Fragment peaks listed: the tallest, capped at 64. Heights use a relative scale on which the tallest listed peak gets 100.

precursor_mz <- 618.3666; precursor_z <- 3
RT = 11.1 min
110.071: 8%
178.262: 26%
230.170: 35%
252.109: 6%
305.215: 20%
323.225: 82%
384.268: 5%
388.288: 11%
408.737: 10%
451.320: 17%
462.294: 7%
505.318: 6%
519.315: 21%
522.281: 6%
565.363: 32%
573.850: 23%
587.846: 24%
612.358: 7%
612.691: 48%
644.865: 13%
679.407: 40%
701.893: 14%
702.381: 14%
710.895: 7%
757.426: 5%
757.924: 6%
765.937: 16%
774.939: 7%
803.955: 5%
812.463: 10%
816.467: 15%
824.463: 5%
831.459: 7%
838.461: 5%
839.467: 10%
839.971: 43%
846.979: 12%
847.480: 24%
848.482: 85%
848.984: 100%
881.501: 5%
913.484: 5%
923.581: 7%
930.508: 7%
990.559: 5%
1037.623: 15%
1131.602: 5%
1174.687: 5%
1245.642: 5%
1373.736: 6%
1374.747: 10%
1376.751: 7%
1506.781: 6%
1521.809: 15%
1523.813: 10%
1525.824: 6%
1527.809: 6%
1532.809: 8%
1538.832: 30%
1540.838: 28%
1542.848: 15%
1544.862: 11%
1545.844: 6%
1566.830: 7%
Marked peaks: imm. H 110.071 | whole tag 305.215 | y1+ 451.320 | y5++ 462.294 | y6++ 519.315 | b6++ 522.281 | y7++ 587.846 | precursor-H2O+++ 612.358 | precursor-NH3+++ 612.691 | y8-NH3++ 644.865 | b9++ 701.893 | y5+ 923.581 | y6+ 1037.623 | y7+ 1174.687
Candidate sequences:
- [TMTpro]-SRMHNIPVYK[TMTpro] (confidence 70%)
- something unlisted (confidence 30%)

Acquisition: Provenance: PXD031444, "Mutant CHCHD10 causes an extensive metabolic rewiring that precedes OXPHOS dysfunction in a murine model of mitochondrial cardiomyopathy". The sample derives from Mus musculus. Proteins were cut into peptides with trypsin. Instrument: Orbitrap Fusion Lumos, HCD.